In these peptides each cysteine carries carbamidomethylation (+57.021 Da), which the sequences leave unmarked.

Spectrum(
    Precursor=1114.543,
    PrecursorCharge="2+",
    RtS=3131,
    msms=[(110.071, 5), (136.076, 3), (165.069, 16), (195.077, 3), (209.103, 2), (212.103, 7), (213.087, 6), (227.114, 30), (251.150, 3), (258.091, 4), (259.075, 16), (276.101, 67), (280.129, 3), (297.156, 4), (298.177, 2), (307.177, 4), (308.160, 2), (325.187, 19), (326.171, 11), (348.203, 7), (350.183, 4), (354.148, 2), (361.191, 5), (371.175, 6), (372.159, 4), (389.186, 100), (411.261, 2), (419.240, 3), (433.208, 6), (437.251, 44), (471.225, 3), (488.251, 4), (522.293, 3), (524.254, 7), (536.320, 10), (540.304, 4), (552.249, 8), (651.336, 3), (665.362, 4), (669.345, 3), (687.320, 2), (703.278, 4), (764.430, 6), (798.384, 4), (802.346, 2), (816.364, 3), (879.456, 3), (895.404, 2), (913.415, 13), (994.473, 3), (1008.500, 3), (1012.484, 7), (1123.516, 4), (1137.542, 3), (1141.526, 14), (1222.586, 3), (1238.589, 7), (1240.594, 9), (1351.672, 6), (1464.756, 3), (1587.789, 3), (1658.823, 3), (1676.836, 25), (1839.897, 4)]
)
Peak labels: {"H immonium": 110.071, "Y immonium": 136.076, "y2-H2O": 209.103, "b2-CH4SO": 212.103, "int PD": 213.087, "y2": 227.114, "int IH": 251.150, "b2-H2O": 258.091, "b2-NH3": 259.075, "b2": 276.101, "b3-CH4SO": 325.187, "int PDI": 326.171, "int PIH": 348.203, "a3": 361.191, "b3-H2O": 371.175, "b3-NH3": 372.159, "b3": 389.186, "y4-H2O": 419.240, "y4": 437.251, "b4-CH4SO": 488.251, "a4": 524.254, "y5": 536.320, "int PDILT": 540.304, "b4": 552.249, "y6": 665.362, "int PDILTE": 669.345, "y7": 764.430, "y8": 879.456, "y9": 1008.500, "y10": 1137.542, "y11": 1238.589, "y12": 1351.672, "y13": 1464.756, "y15-H2O": 1658.823, "y15": 1676.836, "y16": 1839.897}
Hits:
#1 M[Oxidation]QLYPDILTEEDVEVPIHA, 99%
PTMs: oxidation on M1
Formula: C99H154N22O34S
Monoisotopic mass: 2227.0719 Da
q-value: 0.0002
Termini: one end was not made by the enzyme

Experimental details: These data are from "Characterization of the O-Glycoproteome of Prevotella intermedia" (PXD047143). Species: Prevotella intermedia ATCC 25611 = DSM 20706. Proteins were digested with trypsin. Recorded on Orbitrap Fusion Lumos.